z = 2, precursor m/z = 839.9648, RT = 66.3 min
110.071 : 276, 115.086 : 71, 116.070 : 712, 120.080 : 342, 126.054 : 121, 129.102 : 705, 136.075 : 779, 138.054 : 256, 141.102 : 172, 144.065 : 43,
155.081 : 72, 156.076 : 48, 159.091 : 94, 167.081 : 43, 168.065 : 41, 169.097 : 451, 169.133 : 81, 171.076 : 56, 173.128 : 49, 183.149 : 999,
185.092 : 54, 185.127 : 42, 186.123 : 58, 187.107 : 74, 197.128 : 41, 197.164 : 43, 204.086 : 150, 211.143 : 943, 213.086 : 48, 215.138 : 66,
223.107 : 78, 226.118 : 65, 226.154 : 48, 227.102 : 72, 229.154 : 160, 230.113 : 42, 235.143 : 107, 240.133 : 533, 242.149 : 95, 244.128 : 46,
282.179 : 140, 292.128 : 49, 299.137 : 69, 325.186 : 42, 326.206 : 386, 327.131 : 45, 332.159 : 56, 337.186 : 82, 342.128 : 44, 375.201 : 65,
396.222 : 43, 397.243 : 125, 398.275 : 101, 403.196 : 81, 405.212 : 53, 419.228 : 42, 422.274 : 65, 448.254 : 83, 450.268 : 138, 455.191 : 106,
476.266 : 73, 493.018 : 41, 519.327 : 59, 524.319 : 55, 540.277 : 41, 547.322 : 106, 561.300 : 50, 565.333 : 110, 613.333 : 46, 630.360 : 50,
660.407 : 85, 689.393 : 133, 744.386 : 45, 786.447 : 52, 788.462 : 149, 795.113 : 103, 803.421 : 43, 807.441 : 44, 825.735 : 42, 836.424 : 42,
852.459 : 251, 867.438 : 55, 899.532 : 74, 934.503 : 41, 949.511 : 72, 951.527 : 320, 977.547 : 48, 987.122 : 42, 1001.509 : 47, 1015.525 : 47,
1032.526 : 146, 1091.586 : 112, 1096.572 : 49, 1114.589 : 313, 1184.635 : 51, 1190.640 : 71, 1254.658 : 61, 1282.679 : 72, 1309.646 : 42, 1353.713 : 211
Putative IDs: {"YVKGVIQYYPAAPLP": "confident, 99%"}
Precursor mass error: +1.2 ppm
Backbone bonds with an ion: 10 of 14
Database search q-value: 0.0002
Protein match: Galactokinase (GALK1, P51570)
Residues the ladder does not order: Y1-G4, P10-A11
Labelled peaks: 116.07: y1 | 229.15: y2 | 326.21: y3 | 397.24: y4 | 565.33: y6 | 448.25: b4 | 547.32: b5 | 660.41: b6 | 788.46: b7 | 951.53: b8 | 476.27: b8 2+ | 1114.59: b9 | 1282.68: b11 | 1353.71: b12 | 211.14: y2-H2O | 934.50: b8-NH3 | 1096.57: b9-H2O | 235.14: a2 | 519.33: a5 | 240.13: internal PAA | 282.18: internal APL | 332.16: internal YPA | 337.19: internal PAAP | 398.28: internal KGVI | 403.20: internal YPAA | 405.21: internal IQY | 450.27: internal PAAPL | 455.19: internal QYY | 136.08: imm(Y)

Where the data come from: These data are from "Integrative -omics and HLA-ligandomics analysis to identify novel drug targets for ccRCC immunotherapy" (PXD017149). Species of origin: Homo sapiens. Sample details: material: tumor tissue; clinical group: clear cell renal cell carcinoma; extract: HLA class II peptides (Tü39 and L243 immunoprecipitation). The workflow contained no protease digestion step. Tandem mass spectra were obtained on LTQ Orbitrap by means of HCD fragmentation.